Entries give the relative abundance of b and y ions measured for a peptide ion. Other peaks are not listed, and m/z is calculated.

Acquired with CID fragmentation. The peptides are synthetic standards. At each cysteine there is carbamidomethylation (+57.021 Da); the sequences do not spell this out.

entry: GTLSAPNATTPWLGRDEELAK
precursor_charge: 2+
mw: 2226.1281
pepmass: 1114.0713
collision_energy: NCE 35
peak_list:
- {mz: 331.234, intensity: 30, ann: "y3"}
- {mz: 460.277, intensity: 60, ann: "y4"}
- {mz: 527.282, intensity: 20, ann: "b6"}
- {mz: 589.319, intensity: 180, ann: "y5"}
- {mz: 608.820, intensity: 20, ann: "y10^2"}
- {mz: 641.325, intensity: 20, ann: "b7"}
- {mz: 657.346, intensity: 10, ann: "y11^2"}
- {mz: 704.346, intensity: 60, ann: "y6"}
- {mz: 707.870, intensity: 20, ann: "y12^2"}
- {mz: 712.362, intensity: 40, ann: "b8"}
- {mz: 758.394, intensity: 30, ann: "y13^2"}
- {mz: 762.402, intensity: 20, ann: "b15^2"}
- {mz: 793.912, intensity: 30, ann: "y14^2"}
- {mz: 813.410, intensity: 60, ann: "b9"}
- {mz: 819.915, intensity: 50, ann: "b16^2"}
- {mz: 850.934, intensity: 20, ann: "y15^2"}
- {mz: 860.447, intensity: 90, ann: "y7"}
- {mz: 884.437, intensity: 40, ann: "b17^2"}
- {mz: 899.460, intensity: 999, ann: "y16^2"}
- {mz: 914.458, intensity: 70, ann: "b10"}
- {mz: 917.469, intensity: 350, ann: "y8"}
- {mz: 934.979, intensity: 360, ann: "y17^2"}
- {mz: 948.958, intensity: 40, ann: "b18^2"}
- {mz: 978.495, intensity: 330, ann: "y18^2"}
- {mz: 1005.500, intensity: 60, ann: "b19^2"}
- {mz: 1011.511, intensity: 20, ann: "b11"}
- {mz: 1030.553, intensity: 140, ann: "y9"}
- {mz: 1035.037, intensity: 120, ann: "y19^2"}
- {mz: 1041.019, intensity: 180, ann: "b20^2"}
- {mz: 1085.561, intensity: 150, ann: "y20^2"}
- {mz: 1197.590, intensity: 30, ann: "b12"}
- {mz: 1216.632, intensity: 40, ann: "y10"}
- {mz: 1310.674, intensity: 50, ann: "b13"}
- {mz: 1313.685, intensity: 769, ann: "y11"}
- {mz: 1367.695, intensity: 20, ann: "b14"}
- {mz: 1414.733, intensity: 250, ann: "y12"}
- {mz: 1515.780, intensity: 190, ann: "y13"}
- {mz: 1523.797, intensity: 40, ann: "b15"}
- {mz: 1586.817, intensity: 60, ann: "y14"}
- {mz: 1638.823, intensity: 260, ann: "b16"}
- {mz: 1700.860, intensity: 40, ann: "y15"}
- {mz: 1767.866, intensity: 80, ann: "b17"}
- {mz: 1797.913, intensity: 430, ann: "y16"}
- {mz: 1868.950, intensity: 40, ann: "y17"}
- {mz: 1896.909, intensity: 120, ann: "b18"}
- {mz: 1955.982, intensity: 30, ann: "y18"}

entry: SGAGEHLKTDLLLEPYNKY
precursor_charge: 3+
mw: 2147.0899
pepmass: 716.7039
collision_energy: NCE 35
peak_list:
- {mz: 310.176, intensity: 30, ann: "y2"}
- {mz: 342.671, intensity: 40, ann: "y5^2"}
- {mz: 390.704, intensity: 10, ann: "b8^2"}
- {mz: 402.162, intensity: 20, ann: "b5"}
- {mz: 407.193, intensity: 10, ann: "y6^2"}
- {mz: 424.219, intensity: 40, ann: "y3"}
- {mz: 441.227, intensity: 20, ann: "b9^2"}
- {mz: 498.741, intensity: 100, ann: "b10^2"}
- {mz: 539.221, intensity: 40, ann: "b6"}
- {mz: 555.283, intensity: 240, ann: "b11^2"}
- {mz: 587.282, intensity: 30, ann: "y4"}
- {mz: 611.825, intensity: 519, ann: "b12^2"}
- {mz: 634.332, intensity: 20, ann: "y10^2"}
- {mz: 652.305, intensity: 100, ann: "b7"}
- {mz: 668.367, intensity: 500, ann: "b13^2"}
- {mz: 684.335, intensity: 989, ann: "y5"}
- {mz: 732.888, intensity: 999, ann: "b14^2"}
- {mz: 748.903, intensity: 30, ann: "y12^2"}
- {mz: 780.400, intensity: 80, ann: "b8"}
- {mz: 781.415, intensity: 100, ann: "b15^2"}
- {mz: 805.445, intensity: 30, ann: "y13^2"}
- {mz: 813.378, intensity: 370, ann: "y6"}
- {mz: 862.946, intensity: 250, ann: "b16^2"}
- {mz: 873.975, intensity: 80, ann: "y14^2"}
- {mz: 881.448, intensity: 40, ann: "b9"}
- {mz: 919.968, intensity: 450, ann: "b17^2"}
- {mz: 926.462, intensity: 400, ann: "y7"}
- {mz: 938.496, intensity: 10, ann: "y15^2"}
- {mz: 967.007, intensity: 30, ann: "y16^2"}
- {mz: 984.015, intensity: 480, ann: "b18^2"}
- {mz: 996.474, intensity: 60, ann: "b10"}
- {mz: 1002.525, intensity: 10, ann: "y17^2"}
- {mz: 1039.546, intensity: 80, ann: "y8"}
- {mz: 1109.559, intensity: 60, ann: "b11"}
- {mz: 1152.630, intensity: 30, ann: "y9"}
- {mz: 1222.643, intensity: 70, ann: "b12"}
- {mz: 1335.727, intensity: 30, ann: "b13"}
- {mz: 1464.769, intensity: 50, ann: "b14"}

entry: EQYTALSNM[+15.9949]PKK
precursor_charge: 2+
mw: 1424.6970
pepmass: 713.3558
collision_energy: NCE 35
peak_list:
- {mz: 258.108, intensity: 93, ann: "b2"}
- {mz: 275.208, intensity: 23, ann: "y2"}
- {mz: 372.261, intensity: 302, ann: "y3"}
- {mz: 421.172, intensity: 70, ann: "b3"}
- {mz: 452.750, intensity: 46, ann: "y8^2"}
- {mz: 503.273, intensity: 116, ann: "y9^2"}
- {mz: 519.296, intensity: 674, ann: "y4"}
- {mz: 522.219, intensity: 46, ann: "b4"}
- {mz: 584.805, intensity: 813, ann: "y10^2"}
- {mz: 593.257, intensity: 209, ann: "b5"}
- {mz: 633.339, intensity: 256, ann: "y5"}
- {mz: 640.303, intensity: 325, ann: "b11^2"}
- {mz: 648.834, intensity: 349, ann: "y11^2"}
- {mz: 706.341, intensity: 163, ann: "b6"}
- {mz: 720.371, intensity: 604, ann: "y6"}
- {mz: 793.373, intensity: 70, ann: "b7"}
- {mz: 833.455, intensity: 999, ann: "y7"}
- {mz: 904.492, intensity: 720, ann: "y8"}
- {mz: 907.416, intensity: 93, ann: "b8"}
- {mz: 1005.540, intensity: 604, ann: "y9"}
- {mz: 1054.451, intensity: 93, ann: "b9"}
- {mz: 1151.504, intensity: 46, ann: "b10"}
- {mz: 1168.603, intensity: 651, ann: "y10"}
- {mz: 1279.599, intensity: 163, ann: "b11"}
- {mz: 1296.662, intensity: 46, ann: "y11"}

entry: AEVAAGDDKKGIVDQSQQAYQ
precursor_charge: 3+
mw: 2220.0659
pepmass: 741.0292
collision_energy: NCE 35
peak_list:
- {mz: 300.155, intensity: 10, ann: "b3"}
- {mz: 310.140, intensity: 50, ann: "y2"}
- {mz: 371.193, intensity: 10, ann: "b4"}
- {mz: 442.230, intensity: 20, ann: "b5"}
- {mz: 509.235, intensity: 20, ann: "y4"}
- {mz: 578.304, intensity: 20, ann: "b12^2"}
- {mz: 614.278, intensity: 30, ann: "b7"}
- {mz: 627.838, intensity: 60, ann: "b13^2"}
- {mz: 682.844, intensity: 40, ann: "y12^2"}
- {mz: 685.352, intensity: 20, ann: "b14^2"}
- {mz: 724.326, intensity: 40, ann: "y6"}
- {mz: 729.305, intensity: 20, ann: "b8"}
- {mz: 792.897, intensity: 20, ann: "b16^2"}
- {mz: 856.926, intensity: 70, ann: "b17^2"}
- {mz: 857.400, intensity: 60, ann: "b9"}
- {mz: 861.918, intensity: 10, ann: "y15^2"}
- {mz: 890.429, intensity: 100, ann: "y16^2"}
- {mz: 920.955, intensity: 100, ann: "b18^2"}
- {mz: 925.948, intensity: 80, ann: "y17^2"}
- {mz: 956.474, intensity: 539, ann: "b19^2"}
- {mz: 961.466, intensity: 110, ann: "y18^2"}
- {mz: 967.412, intensity: 20, ann: "y8"}
- {mz: 1011.000, intensity: 110, ann: "y19^2"}
- {mz: 1038.006, intensity: 999, ann: "b20^2"}

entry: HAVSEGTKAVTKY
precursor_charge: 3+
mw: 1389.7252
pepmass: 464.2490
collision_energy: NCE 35
peak_list:
- {mz: 155.592, intensity: 15, ann: "y2^2"}
- {mz: 209.103, intensity: 348, ann: "b2"}
- {mz: 262.627, intensity: 30, ann: "b5^2"}
- {mz: 291.138, intensity: 30, ann: "b6^2"}
- {mz: 308.172, intensity: 121, ann: "b3"}
- {mz: 341.661, intensity: 30, ann: "b7^2"}
- {mz: 355.216, intensity: 91, ann: "y6^2"}
- {mz: 395.204, intensity: 91, ann: "b4"}
- {mz: 405.740, intensity: 91, ann: "y7^2"}
- {mz: 411.224, intensity: 76, ann: "y3"}
- {mz: 434.250, intensity: 999, ann: "y8^2"}
- {mz: 441.227, intensity: 45, ann: "b9^2"}
- {mz: 490.762, intensity: 76, ann: "b10^2"}
- {mz: 510.292, intensity: 15, ann: "y4"}
- {mz: 524.246, intensity: 757, ann: "b5"}
- {mz: 541.285, intensity: 15, ann: "b11^2"}
- {mz: 542.288, intensity: 121, ann: "y10^2"}
- {mz: 581.329, intensity: 272, ann: "y5"}
- {mz: 591.822, intensity: 469, ann: "y11^2"}
- {mz: 605.333, intensity: 45, ann: "b12^2"}
- {mz: 627.340, intensity: 635, ann: "y12^2"}
- {mz: 682.315, intensity: 393, ann: "b7"}
- {mz: 709.424, intensity: 182, ann: "y6"}
- {mz: 980.516, intensity: 30, ann: "b10"}